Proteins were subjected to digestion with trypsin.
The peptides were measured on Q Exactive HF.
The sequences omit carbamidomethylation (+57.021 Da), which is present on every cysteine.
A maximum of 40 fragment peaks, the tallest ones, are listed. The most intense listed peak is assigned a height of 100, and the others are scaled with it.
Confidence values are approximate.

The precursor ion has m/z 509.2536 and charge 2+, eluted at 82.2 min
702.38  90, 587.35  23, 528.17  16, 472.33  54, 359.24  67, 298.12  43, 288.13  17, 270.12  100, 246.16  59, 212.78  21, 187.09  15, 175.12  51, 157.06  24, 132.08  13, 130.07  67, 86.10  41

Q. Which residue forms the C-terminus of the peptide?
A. The residue is arginine (R).

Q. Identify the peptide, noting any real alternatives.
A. {"EWDDLLAR": 0.99}

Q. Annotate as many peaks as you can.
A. 702.38 = y6, 359.24 = y3, 246.16 = y2, 472.33 = y4, 175.12 = y1, 298.12 = b2-H2O, 86.10 = immonium L/I, 587.35 = y5, 288.13 = a2, 528.17 = b4-H2O

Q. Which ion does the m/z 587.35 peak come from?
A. Assignment for m/z 587.35: y5, i.e. the last 5 residues (DLLAR), charge 1+.

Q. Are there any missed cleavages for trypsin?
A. No, none.

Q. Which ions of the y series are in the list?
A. y1, y2, y3, y4, y5 and y6.